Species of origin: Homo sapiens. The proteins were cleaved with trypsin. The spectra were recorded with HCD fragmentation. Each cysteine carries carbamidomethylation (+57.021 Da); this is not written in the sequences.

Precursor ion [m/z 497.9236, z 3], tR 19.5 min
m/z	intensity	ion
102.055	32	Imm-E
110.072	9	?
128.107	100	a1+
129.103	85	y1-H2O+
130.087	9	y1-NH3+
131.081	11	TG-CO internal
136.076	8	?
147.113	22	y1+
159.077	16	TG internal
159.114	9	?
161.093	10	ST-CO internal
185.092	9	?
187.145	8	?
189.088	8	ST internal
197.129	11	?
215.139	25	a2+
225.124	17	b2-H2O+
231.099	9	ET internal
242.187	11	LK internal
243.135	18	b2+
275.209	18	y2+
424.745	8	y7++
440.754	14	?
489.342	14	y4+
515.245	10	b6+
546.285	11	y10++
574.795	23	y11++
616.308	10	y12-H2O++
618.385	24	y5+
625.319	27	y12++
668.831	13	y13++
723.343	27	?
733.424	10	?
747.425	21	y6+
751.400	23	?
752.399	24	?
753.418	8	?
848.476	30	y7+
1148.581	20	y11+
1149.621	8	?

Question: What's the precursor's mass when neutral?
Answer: 1490.749 Da, obtained as 3 × (m/z − 1.00728).

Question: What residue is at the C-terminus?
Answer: K, lysine.

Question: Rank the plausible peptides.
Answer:
#1 [Acetyl]-ISTGGGETEETLKK (0.99)

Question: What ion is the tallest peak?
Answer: The peak at m/z 128.107 belongs to a1+, i.e. the first residue (I), charge 1+, minus CO.

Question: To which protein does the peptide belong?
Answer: Periostin (POSTN, Q15063), residues 765 to 778.

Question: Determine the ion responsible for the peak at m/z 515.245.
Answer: Identity of m/z 515.245: b6+ - the first 6 residues (ISTGGG), charge 1+.